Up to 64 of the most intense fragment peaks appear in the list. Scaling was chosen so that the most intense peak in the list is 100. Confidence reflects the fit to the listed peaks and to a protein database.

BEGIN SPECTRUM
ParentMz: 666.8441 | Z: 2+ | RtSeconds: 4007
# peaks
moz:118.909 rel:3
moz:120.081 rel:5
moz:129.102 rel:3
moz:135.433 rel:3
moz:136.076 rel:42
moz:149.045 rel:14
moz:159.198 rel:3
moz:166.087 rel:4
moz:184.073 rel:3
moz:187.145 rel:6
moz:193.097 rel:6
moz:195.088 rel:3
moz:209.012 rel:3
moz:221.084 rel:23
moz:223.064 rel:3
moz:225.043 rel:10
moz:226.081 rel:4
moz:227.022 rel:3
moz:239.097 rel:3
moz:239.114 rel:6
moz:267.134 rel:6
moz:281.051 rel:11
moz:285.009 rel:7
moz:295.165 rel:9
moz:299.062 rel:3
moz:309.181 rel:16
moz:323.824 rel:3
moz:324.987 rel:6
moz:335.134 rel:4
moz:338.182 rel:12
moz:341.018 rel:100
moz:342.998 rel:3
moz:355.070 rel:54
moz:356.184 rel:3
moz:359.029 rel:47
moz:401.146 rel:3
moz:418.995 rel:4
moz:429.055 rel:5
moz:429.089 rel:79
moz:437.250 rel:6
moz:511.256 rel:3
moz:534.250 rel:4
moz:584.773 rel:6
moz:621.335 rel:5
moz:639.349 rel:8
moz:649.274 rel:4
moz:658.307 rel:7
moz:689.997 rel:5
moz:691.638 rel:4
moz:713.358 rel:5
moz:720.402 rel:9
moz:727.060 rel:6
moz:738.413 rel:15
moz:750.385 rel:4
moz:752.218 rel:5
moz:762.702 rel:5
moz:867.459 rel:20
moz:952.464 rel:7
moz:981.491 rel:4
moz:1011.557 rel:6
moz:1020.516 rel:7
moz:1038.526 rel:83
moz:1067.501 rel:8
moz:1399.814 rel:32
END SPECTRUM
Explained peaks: 295.165 is y2, 239.114 is b2, 338.182 is b3, 437.250 is b4, 639.349 is b6, 738.413 is b7, 867.459 is b8, 981.491 is b9, 1038.526 is b10, 621.335 is b6-H2O, 720.402 is b7-H2O, 1020.516 is b10-H2O, 511.256 is b10-NH3++, 335.134 is internal NGY, 136.076 is immonium Y
Putative peptide: THVVTTVENGYL
Probability: 99%
Chemical formula: C59H93N15O20
Calculated monoisotopic mass: 1331.6721 Da
Mass error: +1.1 ppm
Backbone bonds with an ion: 8 of 11
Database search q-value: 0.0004
From protein: Immediate early response gene 5-like protein (IER5L, Q5T953)
Protein's organism: Homo sapiens
Measured neutral mass: 1331.674 Da
Stretches of unproven order: T1-H2, Y11-L12

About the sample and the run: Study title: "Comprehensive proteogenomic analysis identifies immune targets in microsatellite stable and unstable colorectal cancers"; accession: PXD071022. Sampled organism(s): Homo sapiens. Conditions of this sample: material: primary tumor tissue (colon); clinical group: colorectal adenocarcinoma; extract: HLA class I peptides (W6/32 immunoprecipitation). The workflow contained no protease digestion step. Tandem mass spectra were obtained on Orbitrap Ascend.